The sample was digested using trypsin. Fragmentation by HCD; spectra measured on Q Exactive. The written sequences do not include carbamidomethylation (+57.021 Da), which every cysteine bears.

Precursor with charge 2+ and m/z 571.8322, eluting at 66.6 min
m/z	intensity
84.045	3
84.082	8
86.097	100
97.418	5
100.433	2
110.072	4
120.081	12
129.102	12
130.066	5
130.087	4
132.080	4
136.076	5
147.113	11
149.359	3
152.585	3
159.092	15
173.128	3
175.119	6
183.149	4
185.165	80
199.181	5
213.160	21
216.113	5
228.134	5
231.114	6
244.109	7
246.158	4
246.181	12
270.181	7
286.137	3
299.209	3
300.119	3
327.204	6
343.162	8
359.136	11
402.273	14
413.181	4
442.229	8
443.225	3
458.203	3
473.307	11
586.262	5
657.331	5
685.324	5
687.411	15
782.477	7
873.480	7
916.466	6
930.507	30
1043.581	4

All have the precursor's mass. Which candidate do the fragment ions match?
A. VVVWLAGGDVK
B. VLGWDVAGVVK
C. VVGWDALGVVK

The peptide is VLGWDVAGVVK (B).

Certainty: 0.99
Fragment matches:
  84.082 K-NH3 immonium
  86.097 L/I immonium
  129.102 y1-H2O
  130.087 y1-NH3
  147.113 y1
  159.092 W immonium
  185.165 a2
  213.160 b2
  216.113 int. GW-CO
  228.134 int. VAG
  244.109 int. GW
  246.181 y2
  270.181 b3
  327.204 int. VAGV
  343.162 int. DVAG
  359.136 int. GWD
  402.273 y4
  458.203 int. GWDV
  473.307 y5
  687.411 y7
  873.480 y8
  930.507 y9
  1043.581 y10